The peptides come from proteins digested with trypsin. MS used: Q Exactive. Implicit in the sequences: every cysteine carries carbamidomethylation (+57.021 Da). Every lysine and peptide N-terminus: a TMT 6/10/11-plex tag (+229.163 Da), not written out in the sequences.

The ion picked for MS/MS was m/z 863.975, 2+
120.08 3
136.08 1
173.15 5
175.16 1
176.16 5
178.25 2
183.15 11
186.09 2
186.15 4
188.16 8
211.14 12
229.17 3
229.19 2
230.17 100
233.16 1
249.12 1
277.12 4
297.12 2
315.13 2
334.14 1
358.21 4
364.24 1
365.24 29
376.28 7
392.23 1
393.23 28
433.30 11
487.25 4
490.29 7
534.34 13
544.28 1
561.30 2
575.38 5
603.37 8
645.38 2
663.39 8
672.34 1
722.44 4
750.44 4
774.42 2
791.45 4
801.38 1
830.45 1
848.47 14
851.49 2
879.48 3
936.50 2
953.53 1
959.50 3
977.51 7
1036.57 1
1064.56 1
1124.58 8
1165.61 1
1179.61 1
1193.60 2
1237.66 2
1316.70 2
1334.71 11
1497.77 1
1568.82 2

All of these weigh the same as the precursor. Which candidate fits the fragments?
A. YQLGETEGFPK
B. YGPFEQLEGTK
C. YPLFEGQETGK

It is C, YPLFEGQETGK.

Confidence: 99%
Fragment annotation: 120.08 (immonium F), 136.08 (immonium Y), 183.15 (int(PL-CO)), 186.09 (int(GQ)), 211.14 (int(PL)), 230.17 (whole tag), 249.12 (int(FE-CO)), 277.12 (int(FE)), 297.12 (int(EGQ-H2O)), 315.13 (int(EGQ)), 334.14 (int(FEG)), 358.21 (int(PLF)), 365.24 (a1), 376.28 (y1), 393.23 (b1), 433.30 (y2), 487.25 (int(PLFE)), 490.29 (b2), 534.34 (y3), 544.28 (int(PLFEG)), 575.38 (a3), 603.37 (b3), 645.38 (y4-H2O), 663.39 (y4), 672.34 (int(PLFEGQ)), 722.44 (a4), 750.44 (b4), 774.42 (y5-NH3), 791.45 (y5), 830.45 (y6-H2O), 848.47 (y6), 851.49 (a5), 879.48 (b5), 936.50 (b6), 959.50 (y7-H2O), 977.51 (y7), 1036.57 (a7), 1064.56 (b7), 1124.58 (y8), 1165.61 (a8), 1193.60 (b8), 1237.66 (y9), 1316.70 (y10-H2O), 1334.71 (y10)